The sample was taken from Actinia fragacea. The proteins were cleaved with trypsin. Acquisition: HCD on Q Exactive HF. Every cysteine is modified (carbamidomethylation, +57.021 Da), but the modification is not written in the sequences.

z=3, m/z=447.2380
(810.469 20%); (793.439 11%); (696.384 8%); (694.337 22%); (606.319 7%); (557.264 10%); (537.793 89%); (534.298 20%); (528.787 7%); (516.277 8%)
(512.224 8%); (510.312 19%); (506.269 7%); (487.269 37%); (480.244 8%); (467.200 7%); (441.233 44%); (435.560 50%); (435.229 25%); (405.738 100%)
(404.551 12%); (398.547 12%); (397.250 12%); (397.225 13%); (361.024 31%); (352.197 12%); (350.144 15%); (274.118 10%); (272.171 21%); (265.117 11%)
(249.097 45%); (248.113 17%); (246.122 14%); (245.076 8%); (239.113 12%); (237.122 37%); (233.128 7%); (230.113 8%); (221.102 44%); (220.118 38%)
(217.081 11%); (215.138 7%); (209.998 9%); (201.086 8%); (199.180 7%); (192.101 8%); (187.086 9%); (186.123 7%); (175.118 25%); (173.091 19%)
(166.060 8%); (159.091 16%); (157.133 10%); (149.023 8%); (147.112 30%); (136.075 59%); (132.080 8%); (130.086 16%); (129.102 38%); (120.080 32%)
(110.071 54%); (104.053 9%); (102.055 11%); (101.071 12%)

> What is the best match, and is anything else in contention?
* QHTYPWVRPR, 99%

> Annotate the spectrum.
a1	101.071
imm H	110.071
imm Y	136.075
imm W	159.091
y1	175.118
int. HT-H2O	221.102
int. TY-CO	237.122
int. HT	239.113
b2-H2O	248.113
b2-NH3	249.097
int. TY	265.117
y2	272.171
b3-NH3	350.144
y6-NH3++	397.225
y9+++	404.551
y6++	405.738
precursor-H2O+++	441.233
y7++	487.269
y4-NH3	510.312
b4-H2O	512.224
y8-H2O++	528.787
y8++	537.793
y9++	606.319
y5-NH3	696.384
y6-NH3	793.439
y6	810.469